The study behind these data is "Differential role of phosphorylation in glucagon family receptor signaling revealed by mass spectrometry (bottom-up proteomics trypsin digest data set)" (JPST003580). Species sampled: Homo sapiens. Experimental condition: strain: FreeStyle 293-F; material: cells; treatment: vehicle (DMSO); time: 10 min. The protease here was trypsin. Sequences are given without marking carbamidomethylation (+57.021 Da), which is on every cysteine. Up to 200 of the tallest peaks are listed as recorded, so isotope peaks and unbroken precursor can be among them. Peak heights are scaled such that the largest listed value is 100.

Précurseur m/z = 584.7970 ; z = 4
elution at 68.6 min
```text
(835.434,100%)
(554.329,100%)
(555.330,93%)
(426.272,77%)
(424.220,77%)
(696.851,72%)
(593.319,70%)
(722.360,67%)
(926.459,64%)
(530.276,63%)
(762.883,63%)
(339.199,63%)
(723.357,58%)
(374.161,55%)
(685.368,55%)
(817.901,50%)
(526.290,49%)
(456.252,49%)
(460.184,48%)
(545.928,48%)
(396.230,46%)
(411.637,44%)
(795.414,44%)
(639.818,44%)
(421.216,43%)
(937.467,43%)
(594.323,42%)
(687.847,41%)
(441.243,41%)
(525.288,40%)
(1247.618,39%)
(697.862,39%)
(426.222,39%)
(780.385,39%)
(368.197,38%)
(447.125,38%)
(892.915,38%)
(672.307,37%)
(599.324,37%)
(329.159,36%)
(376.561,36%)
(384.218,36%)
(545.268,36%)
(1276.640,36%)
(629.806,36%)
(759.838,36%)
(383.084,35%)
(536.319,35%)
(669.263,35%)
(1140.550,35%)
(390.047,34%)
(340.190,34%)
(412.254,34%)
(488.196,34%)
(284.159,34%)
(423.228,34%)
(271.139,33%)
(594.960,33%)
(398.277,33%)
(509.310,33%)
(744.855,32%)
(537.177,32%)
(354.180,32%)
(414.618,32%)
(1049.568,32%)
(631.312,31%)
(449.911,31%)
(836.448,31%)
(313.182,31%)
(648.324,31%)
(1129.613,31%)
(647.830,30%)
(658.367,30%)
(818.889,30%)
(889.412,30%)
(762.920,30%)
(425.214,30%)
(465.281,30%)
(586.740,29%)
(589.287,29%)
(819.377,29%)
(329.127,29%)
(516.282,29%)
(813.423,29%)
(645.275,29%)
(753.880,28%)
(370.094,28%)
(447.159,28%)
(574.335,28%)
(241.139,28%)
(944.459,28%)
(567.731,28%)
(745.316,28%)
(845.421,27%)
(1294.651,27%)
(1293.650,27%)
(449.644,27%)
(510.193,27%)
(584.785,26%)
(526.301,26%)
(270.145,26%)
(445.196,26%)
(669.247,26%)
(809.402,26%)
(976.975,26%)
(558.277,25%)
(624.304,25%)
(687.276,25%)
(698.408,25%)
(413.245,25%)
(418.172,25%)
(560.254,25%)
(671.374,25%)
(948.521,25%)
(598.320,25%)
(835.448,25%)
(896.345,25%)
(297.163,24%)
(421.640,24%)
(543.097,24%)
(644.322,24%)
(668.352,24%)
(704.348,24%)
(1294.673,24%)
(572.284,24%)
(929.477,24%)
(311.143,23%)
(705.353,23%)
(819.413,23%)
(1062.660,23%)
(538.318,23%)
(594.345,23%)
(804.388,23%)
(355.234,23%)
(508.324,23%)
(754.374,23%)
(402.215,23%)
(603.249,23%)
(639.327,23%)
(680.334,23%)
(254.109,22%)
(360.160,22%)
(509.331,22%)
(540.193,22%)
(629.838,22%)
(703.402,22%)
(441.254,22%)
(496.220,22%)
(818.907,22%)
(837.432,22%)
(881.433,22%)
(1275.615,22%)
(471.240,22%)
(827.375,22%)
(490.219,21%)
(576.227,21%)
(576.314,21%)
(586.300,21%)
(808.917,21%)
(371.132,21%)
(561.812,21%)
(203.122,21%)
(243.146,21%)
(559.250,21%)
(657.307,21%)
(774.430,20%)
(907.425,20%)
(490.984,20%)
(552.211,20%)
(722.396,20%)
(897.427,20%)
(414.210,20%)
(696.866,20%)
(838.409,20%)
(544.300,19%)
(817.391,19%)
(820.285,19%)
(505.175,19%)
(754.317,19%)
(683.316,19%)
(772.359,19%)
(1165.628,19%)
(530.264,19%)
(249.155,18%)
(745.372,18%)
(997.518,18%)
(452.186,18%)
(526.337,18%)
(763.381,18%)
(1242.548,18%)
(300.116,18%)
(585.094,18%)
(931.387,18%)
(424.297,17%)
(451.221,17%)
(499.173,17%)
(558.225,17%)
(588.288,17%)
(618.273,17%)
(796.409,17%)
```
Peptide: QAALGIMQMVEDTLIEHAHTK 0.99
Modified residues: none
Formula: C100H166N28O32S2
Error: -3.2 ppm
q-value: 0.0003
Annotated peaks: 243.146 a3; 254.109 b3-NH3; 271.139 b3; 297.163 y5²⁺; 355.234 int. ALGI; 360.160 int. MVE; 368.197 y3-NH3; 384.218 b4; 423.228 b5-H2O; 424.220 b5-NH3; 441.243 b5; 456.252 y4; 516.282 y9-H2O²⁺; 525.288 y9²⁺; 536.319 b6-H2O; 554.329 b6; 593.319 y5; 594.323 y5+i; 594.960 y15³⁺; 668.352 b7-NH3; 685.368 b7; 687.847 y12-H2O²⁺; 696.851 y12²⁺; 704.348 y6-H2O; 722.360 y6; 723.357 y6+i; 753.880 y13-NH3²⁺; 795.414 b8-H2O; 813.423 b8; 817.391 y14-H2O²⁺; 817.901 y14-NH3²⁺; 835.434 y7; 926.459 b9-H2O; 944.459 b9; 948.521 y8; 976.975 y17²⁺; 1049.568 y9; 1275.615 y11-H2O; 1276.640 y11-NH3; 1293.650 y11; 1294.651 y11+i